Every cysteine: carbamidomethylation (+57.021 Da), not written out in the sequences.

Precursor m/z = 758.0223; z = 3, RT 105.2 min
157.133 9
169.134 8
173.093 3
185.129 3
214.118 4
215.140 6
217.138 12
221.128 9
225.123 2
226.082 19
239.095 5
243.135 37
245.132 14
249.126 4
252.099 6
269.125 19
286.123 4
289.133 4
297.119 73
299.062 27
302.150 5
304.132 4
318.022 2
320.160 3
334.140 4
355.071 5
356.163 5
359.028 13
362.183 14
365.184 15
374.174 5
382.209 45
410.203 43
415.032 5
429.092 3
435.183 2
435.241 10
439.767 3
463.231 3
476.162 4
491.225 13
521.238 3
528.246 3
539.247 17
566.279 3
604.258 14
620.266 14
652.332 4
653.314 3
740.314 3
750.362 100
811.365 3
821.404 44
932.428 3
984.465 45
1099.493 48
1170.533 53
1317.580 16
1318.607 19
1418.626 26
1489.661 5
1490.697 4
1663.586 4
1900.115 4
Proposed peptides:
* (-17.03)-QNALELMATFADYAPSMCKK [99%]
Mass error: +3.4 ppm; Intensity explained: 80%; From protein: Importin N-terminal domain-containing protein (SMACR_03526, A0A8S9A677); Location: 286-305; Species: Sordaria macrospora; Observed mass: 2271.045 Da
Matched peaks: 157.13 internal-AL-CO, 173.09 internal-AT, 185.13 internal-AL, 215.14 internal-LE-CO, 217.14 internal-LM-CO, 221.13 internal-TF-CO, 225.12 internal-LE-H2O, 226.08 b(2), 243.14 internal-LE, 245.13 internal-LM, 249.13 internal-TF, 269.13 a(3), 286.12 internal-MAT-H2O, 289.13 internal-CK, 297.12 b(3), 302.15 internal-ATF-H2O, 304.13 internal-MAT, 320.16 internal-ATF, 334.14 internal-FAD, 356.16 internal-ELM-H2O, 374.17 internal-ELM, 382.21 a(4), 410.20 b(4), 435.24 y(3), 476.16 internal-PSMC, 521.24 b(5)-H2O, 539.25 b(5), 566.28 y(4), 604.26 internal-PSMCK, 652.33 b(6), 653.31 y(5), 750.36 y(6), 821.40 y(7), 984.47 y(8), 1099.49 y(9), 1170.53 y(10), 1317.58 y(11), 1418.63 y(12), 1489.66 y(13)

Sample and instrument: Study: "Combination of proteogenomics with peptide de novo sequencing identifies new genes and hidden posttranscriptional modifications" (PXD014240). The sample was obtained from Sordaria macrospora. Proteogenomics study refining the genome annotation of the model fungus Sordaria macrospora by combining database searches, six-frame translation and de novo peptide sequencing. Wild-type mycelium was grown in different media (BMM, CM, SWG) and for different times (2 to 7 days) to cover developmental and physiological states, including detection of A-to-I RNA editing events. Experimental condition: strain: R19027 (wild type); genotype: wild type; genome: PRJNA391581; material: mycelium; time: 7 days; medium: BMM liquid medium; method: trypsin digestion, pH 8. The digesting enzyme was trypsin.